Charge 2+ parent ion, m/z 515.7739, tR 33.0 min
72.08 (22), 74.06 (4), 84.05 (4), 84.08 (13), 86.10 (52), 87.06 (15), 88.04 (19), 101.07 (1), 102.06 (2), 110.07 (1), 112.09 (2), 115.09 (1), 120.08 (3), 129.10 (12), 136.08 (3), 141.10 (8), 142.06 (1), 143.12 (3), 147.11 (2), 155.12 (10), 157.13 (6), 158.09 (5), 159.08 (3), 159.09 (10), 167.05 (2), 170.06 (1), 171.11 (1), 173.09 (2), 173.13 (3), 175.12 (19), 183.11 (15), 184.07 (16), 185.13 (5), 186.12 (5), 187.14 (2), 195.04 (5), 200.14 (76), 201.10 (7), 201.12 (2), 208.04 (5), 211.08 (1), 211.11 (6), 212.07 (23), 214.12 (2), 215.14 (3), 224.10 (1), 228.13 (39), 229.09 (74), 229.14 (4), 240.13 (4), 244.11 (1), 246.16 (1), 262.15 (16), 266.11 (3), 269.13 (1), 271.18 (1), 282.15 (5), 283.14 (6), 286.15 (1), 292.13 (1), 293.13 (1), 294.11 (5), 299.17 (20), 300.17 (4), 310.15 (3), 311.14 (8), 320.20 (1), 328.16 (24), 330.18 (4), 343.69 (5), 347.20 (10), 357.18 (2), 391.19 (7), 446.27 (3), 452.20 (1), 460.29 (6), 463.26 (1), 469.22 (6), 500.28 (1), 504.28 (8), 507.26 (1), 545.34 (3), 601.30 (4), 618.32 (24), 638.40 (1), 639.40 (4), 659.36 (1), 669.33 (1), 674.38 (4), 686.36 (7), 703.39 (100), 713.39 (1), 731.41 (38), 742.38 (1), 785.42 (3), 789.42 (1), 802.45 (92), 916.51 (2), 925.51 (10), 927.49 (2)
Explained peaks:
y1 +R 175.12
y2 +A 246.16
y3 +T 347.20
y6 +WGI 703.39
y8 +NV 916.51
b2 +NN 229.09
b3 +V 328.16
y1-NH3 158.09
y3-NH3 330.18
y5-NH3 500.28
y6-NH3 686.36
y6-NH3^2+ 343.69
b2-H2O 211.08
b2-NH3 212.07
b3-H2O 310.15
b3-NH3 311.14
a1 87.06
a2 201.10
a3 300.17
prec-NH3^2+ 507.26
int. GI-CO 143.12
int. GI 171.11
int. TA 173.09
int. NV-CO 186.12
int. IT-CO 187.14
int. NV 214.12
int. IT 215.14
int. WG 244.11
immonium V 72.08
immonium T 74.06
immonium L/I 86.10
immonium R-NH3 112.09
immonium W 159.09
Peptide matches: {"NNVWGITAR": "99%"}
Monoisotopic mass: 1029.5356 Da
Precursor mass error: -2.3 ppm
Intensity explained: 43%
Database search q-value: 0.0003
Order taken from the database: W4-I6

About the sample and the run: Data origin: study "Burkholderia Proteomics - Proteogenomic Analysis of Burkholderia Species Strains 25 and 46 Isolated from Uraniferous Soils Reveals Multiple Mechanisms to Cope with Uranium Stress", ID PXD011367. Organism: Burkholderia sp. H5.7(2011). Sample details: strain: SRS-46; genome: SAMN08567954; material: cells; treatment: untreated (no uranium); dose: 0 µM uranium; time: 1 day; medium: 4 M medium with 0.04% yeast extract. The peptides result from digestion with trypsin. Instrument: Q Exactive.